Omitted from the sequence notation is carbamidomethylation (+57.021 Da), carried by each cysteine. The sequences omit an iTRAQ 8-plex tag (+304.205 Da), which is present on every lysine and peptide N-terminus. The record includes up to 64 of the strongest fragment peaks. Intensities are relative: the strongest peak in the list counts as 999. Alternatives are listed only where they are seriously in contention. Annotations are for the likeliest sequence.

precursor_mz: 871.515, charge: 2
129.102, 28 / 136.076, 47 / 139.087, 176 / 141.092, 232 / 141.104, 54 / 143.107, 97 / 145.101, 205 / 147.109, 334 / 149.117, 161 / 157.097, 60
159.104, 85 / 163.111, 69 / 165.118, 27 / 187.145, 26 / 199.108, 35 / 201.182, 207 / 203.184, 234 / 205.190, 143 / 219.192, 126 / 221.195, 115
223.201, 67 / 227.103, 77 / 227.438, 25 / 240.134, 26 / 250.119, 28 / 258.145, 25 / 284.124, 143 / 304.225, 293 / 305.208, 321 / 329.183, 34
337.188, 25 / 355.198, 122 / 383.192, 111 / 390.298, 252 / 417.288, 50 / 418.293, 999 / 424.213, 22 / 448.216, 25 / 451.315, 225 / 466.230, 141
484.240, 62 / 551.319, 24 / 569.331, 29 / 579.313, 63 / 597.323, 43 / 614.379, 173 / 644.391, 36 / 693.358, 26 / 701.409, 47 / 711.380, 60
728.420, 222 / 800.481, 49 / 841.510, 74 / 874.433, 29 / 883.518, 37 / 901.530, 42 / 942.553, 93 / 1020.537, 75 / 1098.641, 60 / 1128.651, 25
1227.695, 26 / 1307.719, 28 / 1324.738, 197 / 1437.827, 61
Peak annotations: 451.315 is y1, 614.379 is y2, 728.420 is y3, 841.510 is y4, 942.553 is y5, 1098.641 is y7, 1227.695 is y8, 1324.738 is y9, 418.293 is b1, 644.391 is b3, 701.409 is b4, 800.481 is b5, 901.530 is b6, 1128.651 is b8, 1307.719 is y9-NH3, 883.518 is b6-H2O, 390.298 is a1, 240.134 is int GVT-H2O, 258.145 is int GVT, 284.124 is int PEG, 329.183 is int TIN, 383.192 is int PEGV, 484.240 is int PEGVT, 597.323 is int PEGVTI, 136.076 is imm Y
Rank 1: LPEGVTINYK (0.99)
Calculated monoisotopic mass: 1741.0235 Da | Explained intensity: 44% | Cleavages seen: 9 of 9 | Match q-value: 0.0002

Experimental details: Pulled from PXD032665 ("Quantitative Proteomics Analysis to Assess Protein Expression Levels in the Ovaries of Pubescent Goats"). Material from Capra hircus was analysed. Experimental condition: strain: Anhui white goat; material: ovary; itraq mix: prepubertal and pubertal ovaries. Enzyme used for proteolysis: trypsin. Instrument | Q Exactive HF.